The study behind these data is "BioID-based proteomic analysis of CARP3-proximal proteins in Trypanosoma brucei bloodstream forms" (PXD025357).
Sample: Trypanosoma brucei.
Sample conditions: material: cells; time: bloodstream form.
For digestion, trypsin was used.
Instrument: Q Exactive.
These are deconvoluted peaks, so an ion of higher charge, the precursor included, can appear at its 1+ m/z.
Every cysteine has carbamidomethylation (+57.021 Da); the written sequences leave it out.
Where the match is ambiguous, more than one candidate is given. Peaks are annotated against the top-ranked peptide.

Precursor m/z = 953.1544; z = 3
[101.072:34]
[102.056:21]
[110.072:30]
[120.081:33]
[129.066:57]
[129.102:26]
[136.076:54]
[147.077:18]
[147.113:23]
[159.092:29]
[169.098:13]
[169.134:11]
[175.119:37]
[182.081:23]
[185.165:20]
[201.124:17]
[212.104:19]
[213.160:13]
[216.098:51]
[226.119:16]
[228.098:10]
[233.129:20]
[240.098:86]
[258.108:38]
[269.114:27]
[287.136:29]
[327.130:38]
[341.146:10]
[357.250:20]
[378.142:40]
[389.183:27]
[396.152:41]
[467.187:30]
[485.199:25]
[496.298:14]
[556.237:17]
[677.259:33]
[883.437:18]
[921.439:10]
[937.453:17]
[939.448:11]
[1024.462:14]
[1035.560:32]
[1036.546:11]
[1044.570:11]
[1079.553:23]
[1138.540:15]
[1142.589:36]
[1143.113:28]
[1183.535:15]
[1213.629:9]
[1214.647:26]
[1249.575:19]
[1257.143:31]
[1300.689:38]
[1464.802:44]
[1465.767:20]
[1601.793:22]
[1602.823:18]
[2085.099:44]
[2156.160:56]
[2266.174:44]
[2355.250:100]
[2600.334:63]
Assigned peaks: 101.072 is imm(Q), 102.056 is a1, 110.072 is imm(H), 120.081 is imm(F), 136.076 is imm(Y), 182.081 is y1, 216.098 is internal QS, 240.098 is b2-H2O, 258.108 is b2, 269.114 is y2, 327.130 is b3-H2O, 485.199 is b5-H2O, 556.237 is b6-H2O, 1035.560 is y9, 1142.589 is y21 2+, 1213.629 is y23 2+, 1257.143 is y24 2+, 1300.689 is y25 2+, 1464.802 is y14, 2085.099 is y19, 2156.160 is y20, 2266.174 is y21-H2O, 2355.250 is y22, 2600.334 is y25
Best candidate: EQSSAAQAIQELHGSTALGPRPLFVSY
ID confidence: 90%
Not ruled out: -
Mods: none; Formula: C126H197N35O41; Backbone bonds with an ion: 11 of 26; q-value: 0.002; Protein: Polyadenylate-binding protein (Tb09.211.2150, Q38DU2); Residues: 338-364; Observed mass: 2856.441 Da